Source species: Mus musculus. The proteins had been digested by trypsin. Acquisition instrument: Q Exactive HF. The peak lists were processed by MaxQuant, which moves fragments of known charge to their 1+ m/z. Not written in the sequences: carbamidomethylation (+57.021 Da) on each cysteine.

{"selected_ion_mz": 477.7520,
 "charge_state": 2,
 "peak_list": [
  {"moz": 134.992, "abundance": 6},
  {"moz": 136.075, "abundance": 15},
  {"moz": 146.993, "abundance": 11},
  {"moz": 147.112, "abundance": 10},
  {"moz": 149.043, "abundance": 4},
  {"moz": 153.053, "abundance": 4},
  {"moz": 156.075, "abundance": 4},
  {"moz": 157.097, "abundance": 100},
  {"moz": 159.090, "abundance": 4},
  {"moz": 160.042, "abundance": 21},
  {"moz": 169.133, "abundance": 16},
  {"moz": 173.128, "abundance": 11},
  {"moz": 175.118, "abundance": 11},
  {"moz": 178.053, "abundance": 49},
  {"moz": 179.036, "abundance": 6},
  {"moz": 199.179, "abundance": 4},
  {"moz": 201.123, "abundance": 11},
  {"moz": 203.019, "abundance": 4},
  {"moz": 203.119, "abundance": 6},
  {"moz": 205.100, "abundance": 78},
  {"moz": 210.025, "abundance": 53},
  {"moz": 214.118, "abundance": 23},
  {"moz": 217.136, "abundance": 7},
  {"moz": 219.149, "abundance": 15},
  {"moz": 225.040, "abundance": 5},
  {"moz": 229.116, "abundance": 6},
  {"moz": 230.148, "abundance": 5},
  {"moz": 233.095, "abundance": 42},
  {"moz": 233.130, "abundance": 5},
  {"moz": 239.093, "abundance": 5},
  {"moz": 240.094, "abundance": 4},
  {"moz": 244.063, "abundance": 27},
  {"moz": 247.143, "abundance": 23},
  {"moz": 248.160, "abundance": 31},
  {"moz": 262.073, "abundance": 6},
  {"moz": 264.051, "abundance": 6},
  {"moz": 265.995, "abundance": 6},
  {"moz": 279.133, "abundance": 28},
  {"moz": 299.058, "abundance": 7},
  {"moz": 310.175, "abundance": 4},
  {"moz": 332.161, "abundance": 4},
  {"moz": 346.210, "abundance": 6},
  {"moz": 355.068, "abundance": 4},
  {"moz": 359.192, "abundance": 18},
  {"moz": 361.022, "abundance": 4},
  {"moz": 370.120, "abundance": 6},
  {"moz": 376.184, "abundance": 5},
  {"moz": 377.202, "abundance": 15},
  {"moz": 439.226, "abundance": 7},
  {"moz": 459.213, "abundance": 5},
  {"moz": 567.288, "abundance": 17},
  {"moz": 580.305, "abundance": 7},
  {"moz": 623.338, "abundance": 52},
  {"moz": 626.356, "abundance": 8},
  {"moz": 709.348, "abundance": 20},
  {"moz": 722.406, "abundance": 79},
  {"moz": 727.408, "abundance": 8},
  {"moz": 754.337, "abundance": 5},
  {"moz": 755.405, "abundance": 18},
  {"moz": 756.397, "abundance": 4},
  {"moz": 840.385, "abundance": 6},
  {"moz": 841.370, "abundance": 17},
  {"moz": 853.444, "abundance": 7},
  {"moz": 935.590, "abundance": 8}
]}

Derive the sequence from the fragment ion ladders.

Precursor neutral mass is 953.489 Da (m/z 477.7520, charge state 2+).

y series, C-terminal residue first, counted from water plus a proton (19.018):
y1 147.112: +128.094 = K
y2 248.160: +101.048 = T
y3 377.202: +129.042 = E
y5 623.338: +246.136 = possibly F + V (order not shown)
y6 722.406: +99.068 = V
y7 853.444: +131.038 = M
Interval from the last y ion to the full peptide (MH+): 101.05 = T

For the b series, read from the N-terminus and start from a proton (1.007):
b2 233.095: +232.088 = possibly M + T (order not shown)
b3 332.161: +99.066 = V

Reading, N- to C-terminus: TMV[246.136 Da]ETK (unresolved stretches are given as masses).

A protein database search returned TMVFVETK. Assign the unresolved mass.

246.136: FV, 246.137 by calculation
The whole peptide comes to 953.489 Da, against 953.489 measured.

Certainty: 99%
What each peak is: y1 (147.11) | a2 (205.10) | y2-H2O (230.15) | b2 (233.10) | y2 (248.16) | b3 (332.16) | internal VFV (346.21) | y3-H2O (359.19) | internal FVE (376.18) | y3 (377.20) | y5 (623.34) | y6 (722.41) | y7 (853.44)